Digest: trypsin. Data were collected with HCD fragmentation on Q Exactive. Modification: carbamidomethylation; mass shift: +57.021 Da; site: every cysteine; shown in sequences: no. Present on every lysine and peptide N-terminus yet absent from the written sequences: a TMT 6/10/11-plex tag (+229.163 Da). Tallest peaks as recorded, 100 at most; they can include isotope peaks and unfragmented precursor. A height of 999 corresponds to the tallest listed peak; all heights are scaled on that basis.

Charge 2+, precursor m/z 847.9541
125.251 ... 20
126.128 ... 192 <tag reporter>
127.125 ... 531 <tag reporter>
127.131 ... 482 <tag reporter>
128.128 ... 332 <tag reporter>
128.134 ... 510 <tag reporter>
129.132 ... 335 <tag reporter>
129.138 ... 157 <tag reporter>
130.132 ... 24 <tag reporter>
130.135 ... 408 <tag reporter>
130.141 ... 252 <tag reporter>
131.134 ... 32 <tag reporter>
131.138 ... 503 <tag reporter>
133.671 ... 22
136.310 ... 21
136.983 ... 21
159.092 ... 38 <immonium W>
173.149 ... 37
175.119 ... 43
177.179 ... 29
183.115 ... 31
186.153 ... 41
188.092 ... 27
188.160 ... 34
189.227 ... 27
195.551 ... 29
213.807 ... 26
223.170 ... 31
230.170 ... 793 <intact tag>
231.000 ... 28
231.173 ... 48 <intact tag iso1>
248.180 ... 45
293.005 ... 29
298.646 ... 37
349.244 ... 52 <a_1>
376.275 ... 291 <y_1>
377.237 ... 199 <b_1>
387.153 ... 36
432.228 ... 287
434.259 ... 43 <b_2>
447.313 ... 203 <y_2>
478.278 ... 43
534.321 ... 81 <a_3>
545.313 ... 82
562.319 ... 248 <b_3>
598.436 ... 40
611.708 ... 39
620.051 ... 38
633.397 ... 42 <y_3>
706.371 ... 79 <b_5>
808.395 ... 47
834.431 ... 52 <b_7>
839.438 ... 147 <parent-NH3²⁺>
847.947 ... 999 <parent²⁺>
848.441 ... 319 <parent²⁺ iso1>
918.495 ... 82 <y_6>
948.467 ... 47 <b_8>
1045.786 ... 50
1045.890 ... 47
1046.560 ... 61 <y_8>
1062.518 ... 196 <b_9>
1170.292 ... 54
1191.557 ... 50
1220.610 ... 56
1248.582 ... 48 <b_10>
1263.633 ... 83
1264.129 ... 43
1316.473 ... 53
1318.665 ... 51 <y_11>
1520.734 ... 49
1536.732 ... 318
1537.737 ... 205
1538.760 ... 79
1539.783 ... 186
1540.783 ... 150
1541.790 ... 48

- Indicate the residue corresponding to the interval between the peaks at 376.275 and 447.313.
  Gap of 71.038 observed, consistent with residue mass 71.037 for alanine (A).

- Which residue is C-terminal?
  K, that is, lysine.

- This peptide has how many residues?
  It has 12 residues.

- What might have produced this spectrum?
  1) FGQSGAGNNWAK (confidence 0.99)

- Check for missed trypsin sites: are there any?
  Missed sites: 0.

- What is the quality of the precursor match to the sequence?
  The deviation from the calculated m/z of 847.9544 is -0.3 ppm.